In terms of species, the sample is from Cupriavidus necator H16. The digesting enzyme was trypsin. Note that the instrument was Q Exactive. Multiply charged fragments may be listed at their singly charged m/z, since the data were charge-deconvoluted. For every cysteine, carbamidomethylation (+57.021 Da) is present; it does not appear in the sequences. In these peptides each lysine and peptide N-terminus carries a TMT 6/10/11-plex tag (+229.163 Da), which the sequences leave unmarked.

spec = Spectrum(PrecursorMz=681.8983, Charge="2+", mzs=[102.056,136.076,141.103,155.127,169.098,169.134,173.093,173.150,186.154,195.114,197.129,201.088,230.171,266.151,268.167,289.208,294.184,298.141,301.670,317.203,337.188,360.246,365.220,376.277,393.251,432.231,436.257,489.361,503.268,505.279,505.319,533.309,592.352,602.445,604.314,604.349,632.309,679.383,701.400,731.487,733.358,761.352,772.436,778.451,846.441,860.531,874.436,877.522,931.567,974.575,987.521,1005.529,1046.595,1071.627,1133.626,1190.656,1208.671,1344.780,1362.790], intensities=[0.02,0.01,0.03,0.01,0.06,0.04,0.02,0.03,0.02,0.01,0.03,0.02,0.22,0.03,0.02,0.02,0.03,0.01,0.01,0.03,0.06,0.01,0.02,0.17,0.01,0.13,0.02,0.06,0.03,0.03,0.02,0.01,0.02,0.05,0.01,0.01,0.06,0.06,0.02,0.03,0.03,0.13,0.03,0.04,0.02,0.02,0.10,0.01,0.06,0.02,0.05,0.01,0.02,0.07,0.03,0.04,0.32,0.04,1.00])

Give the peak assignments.
immonium E 102.056; whole tag 230.171; a1+ 289.208; b1+ 317.203; y1+ 376.277; b2+ 432.231; y2+ 489.361; b3+ 503.268; y3+ 602.445; a4+ 604.314; b4+ 632.309; y4+ 731.487; a5+ 733.358; b5+ 761.352; a6+ 846.441; y5+ 860.531; b6+ 874.436; y6+ 931.567; b7+ 987.521; y7+ 1046.595; p+ 1362.790

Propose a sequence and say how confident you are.
SDAEELLK - 0.99

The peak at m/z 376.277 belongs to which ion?
m/z 376.277 is identified as y1+, representing the last residue (K), charge 1+.

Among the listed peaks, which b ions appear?
b1, b2, b3, b4, b5, b6 and b7.

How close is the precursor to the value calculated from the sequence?
Calculated m/z 681.8977 implies an error of +0.9 ppm.